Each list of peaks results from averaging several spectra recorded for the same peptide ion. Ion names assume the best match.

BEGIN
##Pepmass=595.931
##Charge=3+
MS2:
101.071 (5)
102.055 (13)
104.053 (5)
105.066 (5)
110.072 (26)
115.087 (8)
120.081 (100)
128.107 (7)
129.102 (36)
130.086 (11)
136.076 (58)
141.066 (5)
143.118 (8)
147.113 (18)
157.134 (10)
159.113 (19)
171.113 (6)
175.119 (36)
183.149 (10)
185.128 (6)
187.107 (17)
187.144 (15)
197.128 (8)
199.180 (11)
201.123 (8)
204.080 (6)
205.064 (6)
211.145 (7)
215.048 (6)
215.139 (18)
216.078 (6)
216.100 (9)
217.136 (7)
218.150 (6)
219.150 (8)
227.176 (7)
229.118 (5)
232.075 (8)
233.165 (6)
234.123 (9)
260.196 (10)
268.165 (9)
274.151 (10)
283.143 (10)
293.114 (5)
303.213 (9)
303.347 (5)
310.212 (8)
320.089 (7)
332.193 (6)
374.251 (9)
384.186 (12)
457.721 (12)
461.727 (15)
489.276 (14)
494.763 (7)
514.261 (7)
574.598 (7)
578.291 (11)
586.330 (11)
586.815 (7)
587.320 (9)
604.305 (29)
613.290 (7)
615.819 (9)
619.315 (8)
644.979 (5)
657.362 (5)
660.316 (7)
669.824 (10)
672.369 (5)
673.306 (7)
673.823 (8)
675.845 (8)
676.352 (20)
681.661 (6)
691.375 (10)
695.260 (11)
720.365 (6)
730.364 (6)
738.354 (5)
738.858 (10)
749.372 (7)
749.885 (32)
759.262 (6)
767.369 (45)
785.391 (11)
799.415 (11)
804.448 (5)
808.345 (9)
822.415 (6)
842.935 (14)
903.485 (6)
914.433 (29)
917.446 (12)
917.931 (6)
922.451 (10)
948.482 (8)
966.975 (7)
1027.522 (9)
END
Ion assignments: y1 +R 175.12 | y2 +K 303.21 | y3 +A 374.25 | y4 +D 489.28 | y5 +D 604.31 | y6 +Y 767.37 | y6^2 384.19 | y7 +F 914.43 | y7^2 457.72 | y8 +L 1027.52 | y8^2 514.26 | y10^2 +YE 660.32 | b2 +M[Oxidation]G 205.06 | b3 +D 320.09 | b6 +FYE 759.26 | b2-CH4SO 141.07 | b6-CH4SO 695.26 | b7-CH4SO 808.35 | precursor-CH4SO^3 574.60 | E immonium 102.06 | M immonium 104.05 | F immonium 120.08 | Y immonium 136.08
First choice: M[Oxidation]GDFYELFYDDAKR (firm)
Molecular formula: C81H112N18O26S | Backbone bonds with an ion: 11 of 13 | Taxon: Escherichia coli

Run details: Source organism: Escherichia coli. Method used for fragmentation: HCD.